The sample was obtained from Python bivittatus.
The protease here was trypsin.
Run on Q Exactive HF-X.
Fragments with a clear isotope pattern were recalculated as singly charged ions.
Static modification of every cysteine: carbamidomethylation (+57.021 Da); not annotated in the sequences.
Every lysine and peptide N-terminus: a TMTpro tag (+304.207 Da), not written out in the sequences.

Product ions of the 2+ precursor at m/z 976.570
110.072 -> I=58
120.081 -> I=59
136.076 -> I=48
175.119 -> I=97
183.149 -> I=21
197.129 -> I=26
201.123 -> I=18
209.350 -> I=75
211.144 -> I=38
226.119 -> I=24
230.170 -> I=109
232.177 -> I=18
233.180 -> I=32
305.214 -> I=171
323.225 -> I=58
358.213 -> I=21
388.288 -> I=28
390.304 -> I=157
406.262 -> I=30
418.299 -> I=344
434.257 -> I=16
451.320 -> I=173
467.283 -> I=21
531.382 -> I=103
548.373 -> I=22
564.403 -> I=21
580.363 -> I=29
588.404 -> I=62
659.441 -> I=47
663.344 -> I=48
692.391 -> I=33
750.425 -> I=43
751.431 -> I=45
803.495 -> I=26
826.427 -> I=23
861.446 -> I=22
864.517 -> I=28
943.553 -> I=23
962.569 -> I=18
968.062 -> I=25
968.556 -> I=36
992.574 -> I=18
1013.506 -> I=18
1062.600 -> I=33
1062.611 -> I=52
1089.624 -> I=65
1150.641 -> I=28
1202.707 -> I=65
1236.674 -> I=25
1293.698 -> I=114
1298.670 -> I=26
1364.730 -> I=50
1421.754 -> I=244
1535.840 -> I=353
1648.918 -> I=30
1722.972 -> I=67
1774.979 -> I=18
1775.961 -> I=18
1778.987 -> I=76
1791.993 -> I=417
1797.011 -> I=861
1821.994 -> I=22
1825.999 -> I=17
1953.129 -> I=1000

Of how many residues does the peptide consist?
Length: 16 residues.

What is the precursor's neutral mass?
1951.125 Da, the result of (m/z minus 1.00728) times 2.

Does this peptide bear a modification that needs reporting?
The answer is no.

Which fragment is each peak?
175.119 y1 +R; 750.425 y6; 1062.611 y9 +AQL; 1236.674 y11 +SS; 1293.698 y12 +G; 1364.730 y13 +A; 1421.754 y14 +G; 418.299 b1 +I; 531.382 b2 +L; 588.404 b3 +G; 659.441 b4 +A; 803.495 b6 +GS; 1089.624 b9 +SAQ; 1202.707 b10 +L; 943.553 b8-H2O; 390.304 a1; 968.062 p-NH3²⁺; 358.213 int. PIF; 120.081 immonium F; 305.214 whole tag; 968.556 p-NH3²⁺ 13C

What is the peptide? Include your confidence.
ILGAGSSAQLPIFFAR, probability 0.99

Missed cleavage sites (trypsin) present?
Count: 0.

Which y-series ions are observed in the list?
y1, y6, y9, y11, y12, y13 and y14.